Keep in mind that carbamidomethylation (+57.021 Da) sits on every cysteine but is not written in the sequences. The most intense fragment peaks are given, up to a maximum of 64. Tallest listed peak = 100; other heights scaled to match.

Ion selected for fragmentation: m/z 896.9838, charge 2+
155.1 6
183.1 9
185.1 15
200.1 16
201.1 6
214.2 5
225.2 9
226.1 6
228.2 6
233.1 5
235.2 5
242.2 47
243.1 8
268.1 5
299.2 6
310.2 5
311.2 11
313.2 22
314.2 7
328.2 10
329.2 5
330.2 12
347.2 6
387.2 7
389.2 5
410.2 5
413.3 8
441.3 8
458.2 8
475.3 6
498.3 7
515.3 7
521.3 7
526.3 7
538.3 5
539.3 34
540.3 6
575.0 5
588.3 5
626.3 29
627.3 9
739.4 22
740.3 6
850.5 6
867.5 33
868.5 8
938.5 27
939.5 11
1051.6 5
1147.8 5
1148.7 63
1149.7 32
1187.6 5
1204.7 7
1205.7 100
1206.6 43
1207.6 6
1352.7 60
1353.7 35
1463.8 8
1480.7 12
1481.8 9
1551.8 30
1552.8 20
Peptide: IQAQFGPLAQLSPQER[Label:13C(6)15N(4)]
Confidence in the match: very strong
Modifications: a heavy SILAC label on R16 | Monoisotopic mass: 1791.9507 Da | Error: +1.3 ppm | Protein: Signal transducer and activator of transcription 5B (STAT5B, P51692) | Location: 182-197 | Species: Homo sapiens | Observed mass: 1791.953 Da | Stretches of unproven order: I1-Q2, P13-Q14
Labelled peaks: 185.1 y(1), 314.2 y(2), 539.3 y(4), 626.3 y(5), 739.4 y(6), 867.5 y(7), 938.5 y(8), 1051.6 y(9), 526.3 y(9)++, 1148.7 y(10), 575.0 y(10)++, 1205.7 y(11), 1352.7 y(12), 1480.7 y(13), 1551.8 y(14), 242.2 b(2), 313.2 b(3), 441.3 b(4), 588.3 b(5), 521.3 y(4)-H2O, 850.5 y(7)-NH3, 1187.6 y(11)-H2O, 1463.8 y(13)-NH3, 225.2 b(2)-NH3, 214.2 a(2), 413.3 a(4), 540.3 y(4) isotope, 740.3 y(6) isotope, 868.5 y(7) isotope, 939.5 y(8) isotope, 1149.7 y(10) isotope, 1206.6 y(11) isotope, 1353.7 y(12) isotope, 1481.8 y(13) isotope, 1552.8 y(14) isotope

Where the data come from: The sample under study is from Homo sapiens. Measurements were performed with Orbitrap Fusion as the instrument. The fragment scans are low resolution (about ±0.5 m/z).